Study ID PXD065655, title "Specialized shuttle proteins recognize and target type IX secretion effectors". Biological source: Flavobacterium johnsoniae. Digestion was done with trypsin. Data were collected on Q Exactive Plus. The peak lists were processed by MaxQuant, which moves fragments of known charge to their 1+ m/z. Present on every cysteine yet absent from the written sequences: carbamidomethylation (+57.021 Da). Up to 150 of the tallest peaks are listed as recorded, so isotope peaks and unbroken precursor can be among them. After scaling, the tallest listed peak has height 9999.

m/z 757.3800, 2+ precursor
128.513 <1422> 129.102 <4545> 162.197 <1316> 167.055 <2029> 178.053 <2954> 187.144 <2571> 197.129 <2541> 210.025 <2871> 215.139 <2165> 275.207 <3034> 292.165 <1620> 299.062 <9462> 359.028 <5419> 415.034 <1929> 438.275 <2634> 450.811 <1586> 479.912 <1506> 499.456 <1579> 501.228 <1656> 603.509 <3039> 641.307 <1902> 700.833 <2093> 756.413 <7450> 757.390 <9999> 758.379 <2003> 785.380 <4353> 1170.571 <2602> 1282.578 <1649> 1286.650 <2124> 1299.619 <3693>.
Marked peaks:
- 275.207: y2 +KK
- 438.275: y3 +Y
- 1170.571: y9
- 1299.619: y10 +E
- 700.833: y11++ +T
- 215.139: b2 +IT
- 129.102: y1-H2O
- 1282.578: y10-NH3
- 641.307: y10-H2O++
- 197.129: b2-H2O
- 187.144: a2
Rank 1: ITENNDEIFYKK, probability 90%
Elemental formula: C68H104N16O23 | Calculated monoisotopic mass: 1512.7460 Da | Explained intensity: 31% | Cleavages seen: 5 of 11 | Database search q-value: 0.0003 | Source protein: Tetratricopeptide repeat protein (Fjoh_4866, A5FA96) | Position in protein: 192-203